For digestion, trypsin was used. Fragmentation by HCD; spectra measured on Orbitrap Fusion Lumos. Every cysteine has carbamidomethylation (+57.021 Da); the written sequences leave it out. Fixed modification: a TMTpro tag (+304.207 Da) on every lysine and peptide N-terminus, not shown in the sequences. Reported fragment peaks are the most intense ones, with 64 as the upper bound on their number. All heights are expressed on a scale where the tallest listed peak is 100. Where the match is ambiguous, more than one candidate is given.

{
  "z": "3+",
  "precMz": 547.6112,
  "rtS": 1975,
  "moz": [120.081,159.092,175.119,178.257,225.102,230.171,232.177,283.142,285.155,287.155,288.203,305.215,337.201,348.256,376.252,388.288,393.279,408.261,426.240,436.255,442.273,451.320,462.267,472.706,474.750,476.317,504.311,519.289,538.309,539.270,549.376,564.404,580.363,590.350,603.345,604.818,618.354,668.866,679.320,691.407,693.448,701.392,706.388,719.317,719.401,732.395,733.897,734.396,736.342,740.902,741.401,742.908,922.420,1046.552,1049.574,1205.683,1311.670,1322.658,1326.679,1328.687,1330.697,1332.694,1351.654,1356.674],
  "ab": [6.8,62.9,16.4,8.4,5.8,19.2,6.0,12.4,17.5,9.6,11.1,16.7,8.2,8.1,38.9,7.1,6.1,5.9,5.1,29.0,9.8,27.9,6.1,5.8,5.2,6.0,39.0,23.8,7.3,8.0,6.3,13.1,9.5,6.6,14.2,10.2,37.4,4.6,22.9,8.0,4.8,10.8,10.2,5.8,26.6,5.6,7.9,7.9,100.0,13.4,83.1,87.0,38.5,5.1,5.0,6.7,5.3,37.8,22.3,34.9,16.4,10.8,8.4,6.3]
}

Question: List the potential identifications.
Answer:
#1 AQNTWGCGSSLR, 0.99

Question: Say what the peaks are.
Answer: 175.119 is y1 | 288.203 is y2 | 462.267 is y4 | 519.289 is y5 | 679.320 is y6 | 736.342 is y7 | 922.420 is y8 | 376.252 is b1 | 504.311 is b2 | 618.354 is b3 | 719.401 is b4 | 719.317 is y7-NH3 | 701.392 is b4-H2O | 348.256 is a1 | 476.317 is a2 | 691.407 is a4 | 159.092 is immonium W | 305.215 is cleaved tag